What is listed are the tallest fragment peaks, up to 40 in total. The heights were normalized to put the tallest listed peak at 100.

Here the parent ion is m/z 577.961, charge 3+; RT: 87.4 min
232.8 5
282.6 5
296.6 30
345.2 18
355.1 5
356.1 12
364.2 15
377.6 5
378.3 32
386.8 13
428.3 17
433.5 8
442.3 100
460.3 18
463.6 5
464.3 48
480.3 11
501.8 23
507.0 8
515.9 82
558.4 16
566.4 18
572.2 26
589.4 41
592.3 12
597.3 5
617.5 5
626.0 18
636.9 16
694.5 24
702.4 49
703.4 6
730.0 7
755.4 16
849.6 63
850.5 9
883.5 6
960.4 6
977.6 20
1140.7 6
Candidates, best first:
1. (+229.16)-D(-18.01)HQYQFLEDAVR (90%)
Chemical formula: C75[13C]4H115N20[15N]O23 | Intensity explained: 78% | Bond coverage: 9 of 11 | Observed mass: 1730.861 Da
Peak annotations: 442.3 -> b5(2+) or y4-H2O; 515.9 -> b6(2+); 849.6 -> y7; 702.4 -> y6; 464.3 -> b2; 589.4 -> y5; 378.3 -> b4(2+); 296.6 -> b3(2+); 694.5 -> b9(2+) or y11-H2O(2+); 977.6 -> y8; 345.2 -> y3; 460.3 -> y4; 626.0 -> y10-H2O(2+); 755.4 -> b4; 636.9 -> b8(2+); 592.3 -> b3; 480.3 -> y8-H2O(2+); 850.5 -> y7 M+1; 507.0 -> b6-H2O(2+); 730.0 -> b10(2+); 883.5 -> b5; 1140.7 -> y9; 960.4 -> y8-NH3; 232.8 -> b2(2+)

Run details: The sample analysed here came from Homo sapiens. Conditions of this sample: run type: fraction series; strain: Jurkat; material: cells; health: T-cell acute lymphoblastic leukemia cell line; time: 4 hours; tmt channels: vehicle (DMSO) x3, ALV1 1 µM, ALV2 1 µM; fraction: 13. Peptides were produced with trypsin as the protease. Fragmentation by CID; spectra measured on Orbitrap Fusion Lumos. Fragments were measured at unit resolution, so match them within 0.5 m/z.